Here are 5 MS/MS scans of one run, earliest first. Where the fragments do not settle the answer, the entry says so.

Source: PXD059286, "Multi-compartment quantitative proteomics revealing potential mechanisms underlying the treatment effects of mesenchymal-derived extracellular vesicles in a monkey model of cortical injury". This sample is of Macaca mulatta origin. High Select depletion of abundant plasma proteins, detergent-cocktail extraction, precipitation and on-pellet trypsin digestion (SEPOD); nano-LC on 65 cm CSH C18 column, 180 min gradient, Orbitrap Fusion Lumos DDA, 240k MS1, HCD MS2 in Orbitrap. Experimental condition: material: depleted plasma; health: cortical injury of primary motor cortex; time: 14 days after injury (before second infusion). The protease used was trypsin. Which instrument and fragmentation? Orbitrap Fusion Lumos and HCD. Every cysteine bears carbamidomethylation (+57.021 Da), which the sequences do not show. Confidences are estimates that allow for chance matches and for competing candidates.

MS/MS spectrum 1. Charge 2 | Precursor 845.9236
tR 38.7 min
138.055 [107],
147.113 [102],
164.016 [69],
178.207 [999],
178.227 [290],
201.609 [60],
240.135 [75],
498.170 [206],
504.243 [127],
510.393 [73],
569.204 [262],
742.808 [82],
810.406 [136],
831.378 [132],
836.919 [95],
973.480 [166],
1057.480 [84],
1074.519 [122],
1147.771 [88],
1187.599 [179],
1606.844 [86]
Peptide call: LRT[-18.0106]EGDGVYTLNNEK
Confidence: 15%
Not ruled out: LRTEGD[-18.0106]GVYTLNNEK [15%]; LRTE[-18.0106]GDGVYTLNNEK [5%]
The site of the modification is ambiguous.
Annotation (best match):
mz,ion
147.113,y1
504.243,y4
810.406,b8
973.480,b9
1074.519,b10
1187.599,b11
1057.480,b10-NH3
836.919,precursor-H2O++

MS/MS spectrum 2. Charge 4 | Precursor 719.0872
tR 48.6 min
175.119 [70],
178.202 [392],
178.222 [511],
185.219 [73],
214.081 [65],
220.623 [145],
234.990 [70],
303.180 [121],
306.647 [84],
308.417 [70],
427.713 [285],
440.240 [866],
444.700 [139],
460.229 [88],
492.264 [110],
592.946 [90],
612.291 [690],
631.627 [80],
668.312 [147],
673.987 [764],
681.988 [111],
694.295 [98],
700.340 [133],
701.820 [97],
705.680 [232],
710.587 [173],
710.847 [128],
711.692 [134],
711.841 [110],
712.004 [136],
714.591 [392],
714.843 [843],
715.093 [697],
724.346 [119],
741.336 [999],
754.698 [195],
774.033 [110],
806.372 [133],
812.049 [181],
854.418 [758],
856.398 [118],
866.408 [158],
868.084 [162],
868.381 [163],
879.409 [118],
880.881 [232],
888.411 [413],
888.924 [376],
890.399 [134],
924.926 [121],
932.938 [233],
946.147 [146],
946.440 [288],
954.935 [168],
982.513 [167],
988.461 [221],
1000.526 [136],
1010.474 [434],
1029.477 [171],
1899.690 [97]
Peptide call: none found

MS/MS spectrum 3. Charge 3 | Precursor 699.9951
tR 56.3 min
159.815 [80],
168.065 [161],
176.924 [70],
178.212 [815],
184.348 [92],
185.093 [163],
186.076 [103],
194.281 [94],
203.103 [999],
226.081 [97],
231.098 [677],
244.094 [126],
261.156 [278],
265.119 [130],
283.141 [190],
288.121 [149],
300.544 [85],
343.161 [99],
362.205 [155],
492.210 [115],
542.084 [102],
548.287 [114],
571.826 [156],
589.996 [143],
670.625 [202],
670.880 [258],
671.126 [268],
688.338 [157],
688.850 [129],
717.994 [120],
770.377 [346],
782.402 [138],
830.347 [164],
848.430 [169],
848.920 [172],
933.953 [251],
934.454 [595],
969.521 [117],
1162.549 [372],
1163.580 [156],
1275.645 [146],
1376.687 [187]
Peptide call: TEGDGVYTLN[+0.9840]NEKQWTNK
Confidence: 50%
Not ruled out: TEGDGVYTLNN[+0.9840]EKQWTNK [45%]
The site of the modification is ambiguous.
Annotation (best match):
mz,ion
261.156,y2
362.205,y3
548.287,y4
1162.549,y9
1275.645,y10
1376.687,y11
688.850,y11++
770.377,y12++
848.430,y14++
934.454,y16++
231.098,b2
288.121,b3
203.103,a2
244.094,NE internal
265.119,YT internal
343.161,LN[+0.9840]N internal

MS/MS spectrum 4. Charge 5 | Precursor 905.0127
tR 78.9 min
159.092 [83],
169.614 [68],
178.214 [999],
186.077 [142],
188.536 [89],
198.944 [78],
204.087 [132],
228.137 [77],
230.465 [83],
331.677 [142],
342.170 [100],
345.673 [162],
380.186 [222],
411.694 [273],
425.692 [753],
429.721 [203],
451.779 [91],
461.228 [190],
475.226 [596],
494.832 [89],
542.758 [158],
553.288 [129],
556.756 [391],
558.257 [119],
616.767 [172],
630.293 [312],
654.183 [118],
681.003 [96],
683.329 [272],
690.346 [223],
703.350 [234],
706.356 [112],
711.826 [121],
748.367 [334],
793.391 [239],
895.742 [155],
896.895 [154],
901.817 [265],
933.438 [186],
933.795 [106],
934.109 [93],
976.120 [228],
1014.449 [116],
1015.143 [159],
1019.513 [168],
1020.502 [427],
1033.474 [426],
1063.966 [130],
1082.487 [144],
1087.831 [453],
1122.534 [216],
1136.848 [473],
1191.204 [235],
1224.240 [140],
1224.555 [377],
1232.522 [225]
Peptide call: NRPANHCVYFYGDEISFSCHGIRRFSATCQADGTWSPR as its M+1 isotope
Confidence: 90%
Explained intensity: 41%; Backbone bonds with an ion: 10 of 37
Annotation:
mz,ion
703.350,y6
976.120,y25+++
1014.449,y26+++
1033.474,y27+++
1087.831,y28+++
1136.848,y29+++
1191.204,y30+++
1224.240,y31+++
553.288,b5
690.346,b6
345.673,b6++
425.692,b7++
475.226,b8++
556.756,b9++
630.293,b10++
711.826,b11++
159.092,immonium W

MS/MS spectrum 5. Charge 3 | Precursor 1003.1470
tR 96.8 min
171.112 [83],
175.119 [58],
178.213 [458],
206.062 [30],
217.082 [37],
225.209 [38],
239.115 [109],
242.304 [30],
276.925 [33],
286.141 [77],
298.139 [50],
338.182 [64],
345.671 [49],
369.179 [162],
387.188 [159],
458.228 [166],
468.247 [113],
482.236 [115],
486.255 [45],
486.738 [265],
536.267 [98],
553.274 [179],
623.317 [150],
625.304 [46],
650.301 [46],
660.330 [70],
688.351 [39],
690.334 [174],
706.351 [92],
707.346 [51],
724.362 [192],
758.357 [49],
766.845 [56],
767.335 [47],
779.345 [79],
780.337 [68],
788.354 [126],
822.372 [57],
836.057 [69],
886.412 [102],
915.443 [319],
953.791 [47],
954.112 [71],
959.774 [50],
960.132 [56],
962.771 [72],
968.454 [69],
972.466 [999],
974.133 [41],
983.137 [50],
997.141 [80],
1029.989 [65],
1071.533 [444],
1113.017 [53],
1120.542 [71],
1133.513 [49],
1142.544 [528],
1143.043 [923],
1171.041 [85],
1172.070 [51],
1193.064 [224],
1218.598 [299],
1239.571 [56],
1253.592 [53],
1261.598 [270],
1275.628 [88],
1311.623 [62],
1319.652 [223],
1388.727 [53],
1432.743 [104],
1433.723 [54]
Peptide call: AVDTVHTPEAAANFELTFVGPQHAGSYR and a sodium ion in place of a proton (+21.982 Da), position not fixed by the fragments
Confidence: 90%
Annotation:
mz,ion
175.119,y1
338.182,y2
482.236,y4
553.274,y5
690.334,y6
345.671,y6++
915.443,y8
458.228,y8++
972.466,y9
486.738,y9++
1071.533,y10
536.267,y10++
1218.598,y11
1319.652,y12
660.330,y12++
1432.743,y13
1142.544,y21++
1193.064,y22++
1261.598,y23++
171.112,b2
286.141,b3
387.188,b4
486.255,b5
623.317,b6
724.362,b7
650.301,b13++
788.354,b15++
369.179,b4-H2O
468.247,b5-H2O
706.351,b7-H2O
779.345,b15-H2O++
886.412,b17-H2O++
997.141,precursor-H2O+++
217.082,DT internal
239.115,HT internal
1143.043,y21++ M+1